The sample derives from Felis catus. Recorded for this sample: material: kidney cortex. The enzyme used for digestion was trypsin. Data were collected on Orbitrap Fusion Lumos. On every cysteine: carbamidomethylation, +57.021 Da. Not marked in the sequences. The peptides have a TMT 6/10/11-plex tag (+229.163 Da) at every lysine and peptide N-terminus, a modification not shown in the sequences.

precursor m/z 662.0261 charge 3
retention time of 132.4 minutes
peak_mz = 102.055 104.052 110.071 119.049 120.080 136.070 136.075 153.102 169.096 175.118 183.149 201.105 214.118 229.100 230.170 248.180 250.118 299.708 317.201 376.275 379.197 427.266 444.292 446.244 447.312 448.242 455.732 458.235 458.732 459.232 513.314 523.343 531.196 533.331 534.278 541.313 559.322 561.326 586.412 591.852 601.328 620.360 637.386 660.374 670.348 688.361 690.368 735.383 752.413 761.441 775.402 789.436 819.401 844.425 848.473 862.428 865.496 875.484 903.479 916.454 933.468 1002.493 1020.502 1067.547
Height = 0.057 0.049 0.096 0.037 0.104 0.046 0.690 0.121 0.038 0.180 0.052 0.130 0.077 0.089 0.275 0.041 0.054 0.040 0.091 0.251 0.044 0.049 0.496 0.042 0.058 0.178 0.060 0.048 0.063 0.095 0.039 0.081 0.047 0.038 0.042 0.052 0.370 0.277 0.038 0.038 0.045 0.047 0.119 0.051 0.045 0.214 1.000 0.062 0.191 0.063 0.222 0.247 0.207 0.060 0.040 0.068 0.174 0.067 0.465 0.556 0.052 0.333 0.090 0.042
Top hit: SELTDSASVLDNFK
How sure: high
Modifications: only the fixed ones
Calculated monoisotopic mass: 1983.0566 Da
Mass error: -0.1 ppm
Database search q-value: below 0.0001
Protein: Striatin N-terminal domain-containing protein (STRN, A0ABI7XQT0)
Protein positions: 222-235
Precursor neutral mass: 1983.056 Da
Residues the ladder does not order: none
Marked peaks: 376.28 y1, 523.34 y2, 637.39 y3, 752.41 y4, 865.50 y5, 317.20 b1, 446.24 b2, 559.32 b3, 660.37 b4, 775.40 b5, 862.43 b6, 933.47 b7, 1020.50 b8, 620.36 y3-NH3, 735.38 y4-NH3, 848.47 y5-NH3, 541.31 b3-H2O, 844.43 b6-H2O, 1002.49 b8-H2O, 102.06 imm E, 120.08 imm F, 230.17 whole tag